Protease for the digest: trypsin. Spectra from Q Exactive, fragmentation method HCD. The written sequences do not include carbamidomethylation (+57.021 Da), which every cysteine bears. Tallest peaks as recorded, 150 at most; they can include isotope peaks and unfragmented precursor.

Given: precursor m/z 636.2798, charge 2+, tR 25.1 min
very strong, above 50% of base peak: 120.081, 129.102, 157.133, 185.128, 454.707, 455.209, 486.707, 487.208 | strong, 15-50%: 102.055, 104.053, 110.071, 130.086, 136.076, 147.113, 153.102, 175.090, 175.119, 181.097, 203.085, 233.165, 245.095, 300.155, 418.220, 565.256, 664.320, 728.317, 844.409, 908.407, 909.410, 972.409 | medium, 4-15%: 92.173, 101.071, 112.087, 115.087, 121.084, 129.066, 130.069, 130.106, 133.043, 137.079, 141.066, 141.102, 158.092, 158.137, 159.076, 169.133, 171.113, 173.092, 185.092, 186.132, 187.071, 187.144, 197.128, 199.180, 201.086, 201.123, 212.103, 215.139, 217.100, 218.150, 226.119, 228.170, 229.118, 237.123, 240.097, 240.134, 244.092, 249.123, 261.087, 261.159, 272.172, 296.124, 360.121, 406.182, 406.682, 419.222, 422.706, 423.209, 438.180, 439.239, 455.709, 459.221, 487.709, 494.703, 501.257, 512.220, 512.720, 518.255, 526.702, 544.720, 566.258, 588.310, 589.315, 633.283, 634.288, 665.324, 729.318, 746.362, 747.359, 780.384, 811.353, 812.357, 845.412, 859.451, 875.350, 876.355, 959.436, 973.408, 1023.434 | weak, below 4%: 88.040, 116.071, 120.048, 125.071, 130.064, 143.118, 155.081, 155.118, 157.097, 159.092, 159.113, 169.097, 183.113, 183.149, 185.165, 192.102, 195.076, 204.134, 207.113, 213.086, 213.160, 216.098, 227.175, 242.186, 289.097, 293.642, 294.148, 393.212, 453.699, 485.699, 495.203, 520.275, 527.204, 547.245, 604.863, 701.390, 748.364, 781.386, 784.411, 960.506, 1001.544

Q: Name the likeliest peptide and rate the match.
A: LADPM(+15.99)YM(+15.99)GWR (prob. 99%)

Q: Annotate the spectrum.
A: imm. D 88.040, imm. M 104.053, imm. R-NH3 112.087, imm. Y 136.076, imm. Y M+1 137.079, a2 157.133, y1-NH3 158.092, a2 M+1 158.137, imm. W 159.092, y1 175.119, b2 185.128, b2 M+1 186.132, b3 300.155, internal-DPM(+15.99) 360.121, y6-CH4SO++ 406.182, y6-CH4SO++ M+1 406.682, y3 418.220, y3 M+1 419.222, y6++ 438.180, y7-CH4SO++ 454.707, y7-CH4SO++ M+1 455.209, y7-CH4SO++ M+2 455.709, y7++ 486.707, y7++ M+1 487.208, y7++ M+2 487.709, y4-CH4SO 501.257, y4-H2O 547.245, y4 565.256, y4 M+1 566.258, y5-CH4SO 664.320, y5-CH4SO M+1 665.324, y5 728.317, y5 M+1 729.318, y6-CH4SO 811.353, y6-CH4SO M+1 812.357, y6 875.350, y6 M+1 876.355, y7-CH4SO 908.407, y7-CH4SO M+1 909.410, y7 972.409, y7 M+1 973.408, y8-CH4SO 1023.434
Probably mixed in: MAEQDEKLTLLDGNEAK (3+), giving y1 147.113, b2 203.085, y2 218.150, y5 518.255, y6 633.283, y7 746.362, y8 859.451, y9 960.506